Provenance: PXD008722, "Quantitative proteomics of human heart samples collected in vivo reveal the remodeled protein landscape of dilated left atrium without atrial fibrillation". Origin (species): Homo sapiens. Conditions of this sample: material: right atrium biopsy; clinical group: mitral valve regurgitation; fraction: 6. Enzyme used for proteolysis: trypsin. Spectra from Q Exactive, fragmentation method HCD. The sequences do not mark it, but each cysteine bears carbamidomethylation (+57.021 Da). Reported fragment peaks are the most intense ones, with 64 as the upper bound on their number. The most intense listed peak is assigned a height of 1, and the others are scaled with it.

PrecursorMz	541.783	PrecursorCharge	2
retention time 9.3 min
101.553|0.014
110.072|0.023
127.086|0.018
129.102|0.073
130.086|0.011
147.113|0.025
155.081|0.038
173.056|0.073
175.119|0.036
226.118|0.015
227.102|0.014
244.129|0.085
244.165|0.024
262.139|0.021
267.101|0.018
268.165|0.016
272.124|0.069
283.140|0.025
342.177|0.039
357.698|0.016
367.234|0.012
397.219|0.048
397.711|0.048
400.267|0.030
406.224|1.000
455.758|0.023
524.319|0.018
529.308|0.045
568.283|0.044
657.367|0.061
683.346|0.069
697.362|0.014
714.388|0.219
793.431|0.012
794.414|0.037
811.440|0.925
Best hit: DGVPGQERPK, probability 99%
Monoisotopic mass: 1081.5516 Da
Intensity explained: 91%
Cleavages seen: 8 of 9
Protein: Isoform 4 of Microtubule-associated protein 4 (MAP4, P27816-4)
Precursor neutral mass: 1081.551 Da
Ions assigned: y1 147.113 | y2 244.165 | y3 400.267 | y4 529.308 | y5 657.367 | y6 714.388 | y6(2+) 357.698 | y7 811.440 | y7(2+) 406.224 | y8(2+) 455.758 | b2 173.056 | b3 272.124 | y1-H2O 129.102 | y1-NH3 130.086 | y6-NH3 697.362 | y7-H2O 793.431 | y7-NH3 794.414 | y7-H2O(2+) 397.219 | y7-NH3(2+) 397.711 | a3 244.129 | int. PG-CO 127.086 | int. PG 155.081 | int. PGQ 283.140 | int. PGQER 568.283